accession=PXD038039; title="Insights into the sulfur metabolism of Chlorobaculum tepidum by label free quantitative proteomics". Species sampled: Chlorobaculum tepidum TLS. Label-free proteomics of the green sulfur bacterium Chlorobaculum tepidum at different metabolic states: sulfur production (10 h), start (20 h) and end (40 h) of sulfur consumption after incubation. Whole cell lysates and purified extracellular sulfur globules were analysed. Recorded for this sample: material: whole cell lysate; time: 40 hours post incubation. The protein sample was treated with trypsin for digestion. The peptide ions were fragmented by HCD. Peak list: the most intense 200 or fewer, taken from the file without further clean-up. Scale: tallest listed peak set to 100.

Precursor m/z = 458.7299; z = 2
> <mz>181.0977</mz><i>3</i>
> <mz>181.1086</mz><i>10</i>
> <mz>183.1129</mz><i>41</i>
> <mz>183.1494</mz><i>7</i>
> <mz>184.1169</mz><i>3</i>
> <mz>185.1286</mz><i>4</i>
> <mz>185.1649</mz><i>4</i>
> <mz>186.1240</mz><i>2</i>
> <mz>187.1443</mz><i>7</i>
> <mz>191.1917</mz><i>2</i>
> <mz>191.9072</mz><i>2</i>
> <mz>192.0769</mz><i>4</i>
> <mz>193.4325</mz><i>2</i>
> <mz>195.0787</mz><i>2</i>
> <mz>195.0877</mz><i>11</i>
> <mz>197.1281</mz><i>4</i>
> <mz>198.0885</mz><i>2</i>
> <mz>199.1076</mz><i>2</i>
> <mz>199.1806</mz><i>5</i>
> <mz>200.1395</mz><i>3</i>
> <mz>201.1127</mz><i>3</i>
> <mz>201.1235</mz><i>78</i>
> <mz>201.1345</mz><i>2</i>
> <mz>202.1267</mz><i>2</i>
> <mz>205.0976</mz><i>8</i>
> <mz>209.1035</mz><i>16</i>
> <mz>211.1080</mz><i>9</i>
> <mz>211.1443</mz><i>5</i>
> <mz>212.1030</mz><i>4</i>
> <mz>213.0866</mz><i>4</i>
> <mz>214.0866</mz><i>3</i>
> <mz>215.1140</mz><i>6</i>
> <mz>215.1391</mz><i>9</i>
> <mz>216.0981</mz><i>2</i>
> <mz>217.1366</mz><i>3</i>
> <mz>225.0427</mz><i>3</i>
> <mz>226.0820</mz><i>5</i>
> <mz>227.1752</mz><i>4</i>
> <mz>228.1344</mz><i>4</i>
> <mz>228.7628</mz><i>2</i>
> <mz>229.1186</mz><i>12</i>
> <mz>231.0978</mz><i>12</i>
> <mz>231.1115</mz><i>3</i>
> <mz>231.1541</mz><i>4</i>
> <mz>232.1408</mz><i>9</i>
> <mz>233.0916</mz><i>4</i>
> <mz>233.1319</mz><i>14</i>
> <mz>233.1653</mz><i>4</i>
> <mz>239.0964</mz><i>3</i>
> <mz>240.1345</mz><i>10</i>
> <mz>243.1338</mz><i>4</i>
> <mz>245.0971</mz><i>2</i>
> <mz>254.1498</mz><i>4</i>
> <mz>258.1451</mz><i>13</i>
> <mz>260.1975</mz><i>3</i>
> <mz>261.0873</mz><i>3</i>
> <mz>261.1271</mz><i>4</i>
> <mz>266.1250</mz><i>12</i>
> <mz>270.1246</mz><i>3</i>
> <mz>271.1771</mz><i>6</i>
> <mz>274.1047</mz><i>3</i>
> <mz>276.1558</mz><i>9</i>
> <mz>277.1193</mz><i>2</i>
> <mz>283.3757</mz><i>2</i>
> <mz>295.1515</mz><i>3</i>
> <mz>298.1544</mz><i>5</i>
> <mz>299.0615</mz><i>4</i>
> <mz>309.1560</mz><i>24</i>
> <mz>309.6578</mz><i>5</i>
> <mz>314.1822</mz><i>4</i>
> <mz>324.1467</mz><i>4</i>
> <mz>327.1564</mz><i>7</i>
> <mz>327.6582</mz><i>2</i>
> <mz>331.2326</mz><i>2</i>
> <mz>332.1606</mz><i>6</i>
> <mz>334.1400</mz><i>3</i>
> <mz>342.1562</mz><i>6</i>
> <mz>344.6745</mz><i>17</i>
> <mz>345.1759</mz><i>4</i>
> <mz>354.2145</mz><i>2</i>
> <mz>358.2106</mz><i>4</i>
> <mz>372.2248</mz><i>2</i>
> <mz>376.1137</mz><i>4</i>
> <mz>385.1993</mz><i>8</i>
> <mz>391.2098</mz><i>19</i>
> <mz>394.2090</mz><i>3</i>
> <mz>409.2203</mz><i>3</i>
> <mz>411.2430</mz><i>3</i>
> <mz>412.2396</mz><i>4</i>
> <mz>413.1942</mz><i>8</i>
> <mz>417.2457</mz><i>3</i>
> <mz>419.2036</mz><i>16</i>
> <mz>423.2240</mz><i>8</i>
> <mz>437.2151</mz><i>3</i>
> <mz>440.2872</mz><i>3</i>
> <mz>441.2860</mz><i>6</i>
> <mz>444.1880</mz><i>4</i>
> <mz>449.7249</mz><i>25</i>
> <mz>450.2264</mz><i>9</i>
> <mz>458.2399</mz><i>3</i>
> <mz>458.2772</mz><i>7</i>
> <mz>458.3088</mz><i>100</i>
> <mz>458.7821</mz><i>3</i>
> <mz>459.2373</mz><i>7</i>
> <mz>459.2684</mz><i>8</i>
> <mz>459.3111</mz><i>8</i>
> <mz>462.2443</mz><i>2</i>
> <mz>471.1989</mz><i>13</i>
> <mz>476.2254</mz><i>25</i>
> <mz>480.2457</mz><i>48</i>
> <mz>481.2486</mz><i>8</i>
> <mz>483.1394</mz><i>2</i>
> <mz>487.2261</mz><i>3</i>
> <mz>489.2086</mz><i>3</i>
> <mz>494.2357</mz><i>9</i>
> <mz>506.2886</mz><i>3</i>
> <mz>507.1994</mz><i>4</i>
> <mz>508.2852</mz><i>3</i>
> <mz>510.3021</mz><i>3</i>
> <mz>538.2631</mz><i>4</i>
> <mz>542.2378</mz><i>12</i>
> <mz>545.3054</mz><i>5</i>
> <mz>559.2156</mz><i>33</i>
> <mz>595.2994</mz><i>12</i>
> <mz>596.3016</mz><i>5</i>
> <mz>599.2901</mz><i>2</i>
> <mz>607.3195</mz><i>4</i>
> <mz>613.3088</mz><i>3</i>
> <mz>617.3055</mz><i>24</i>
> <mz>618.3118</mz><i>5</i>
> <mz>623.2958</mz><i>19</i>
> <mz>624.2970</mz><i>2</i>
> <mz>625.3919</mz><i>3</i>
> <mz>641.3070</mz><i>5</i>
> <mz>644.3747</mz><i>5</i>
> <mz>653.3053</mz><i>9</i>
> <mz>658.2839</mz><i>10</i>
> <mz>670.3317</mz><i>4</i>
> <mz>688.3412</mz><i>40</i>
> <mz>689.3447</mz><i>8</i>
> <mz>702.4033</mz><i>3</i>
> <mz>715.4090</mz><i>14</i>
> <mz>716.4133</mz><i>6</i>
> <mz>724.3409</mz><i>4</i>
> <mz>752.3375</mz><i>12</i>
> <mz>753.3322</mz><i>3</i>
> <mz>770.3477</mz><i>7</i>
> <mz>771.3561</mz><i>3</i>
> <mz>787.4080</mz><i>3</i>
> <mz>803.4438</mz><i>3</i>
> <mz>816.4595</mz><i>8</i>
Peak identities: y2 +EK 276.1558; y3 +F 423.2240; y4 +G 480.2457; y5 +H 617.3055; y5²⁺ 309.1560; y6 +A 688.3412; y6²⁺ 344.6745; y7 +V 787.4080; y7²⁺ 394.2090; b2 +EV 229.1186; b4 +AH 437.2151; b5 +G 494.2357; b6 +F 641.3070; b7 +E 770.3477; y2-H2O 258.1451; y5-H2O 599.2901; y6-H2O 670.3317; y7-H2O²⁺ 385.1993; b2-H2O 211.1080; b4-H2O 419.2036; b5-H2O 476.2254; b6-H2O 623.2958; b7-H2O 752.3375; a2 201.1235; a4 409.2203; a6 613.3088; prec-H2O²⁺ 449.7249; int AH-CO 181.1086; int HG 195.0877; int GF 205.0976; int AH 209.1035; int AHG 266.1250; int FE 277.1193; int GFE 334.1400; int HGF 342.1562; int AHGF 413.1942; int HGFE 471.1989; a2 M+1 202.1267; y5²⁺ M+1 309.6578; y6²⁺ M+1 345.1759; prec-H2O²⁺ M+1 450.2264; y4 M+1 481.2486; y5 M+1 618.3118; b6-H2O M+1 624.2970; y6 M+1 689.3447; b7 M+1 771.3561
Proposed sequence: EVAHGFEK
Probability: 99%
Calculated mass: 915.4450 Da | Precursor error: +0.2 ppm | Matched intensity: 47% | Cleavages seen: 7 of 7 | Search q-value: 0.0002 | Measured neutral mass: 915.445 Da | Specificity: one end was not made by the enzyme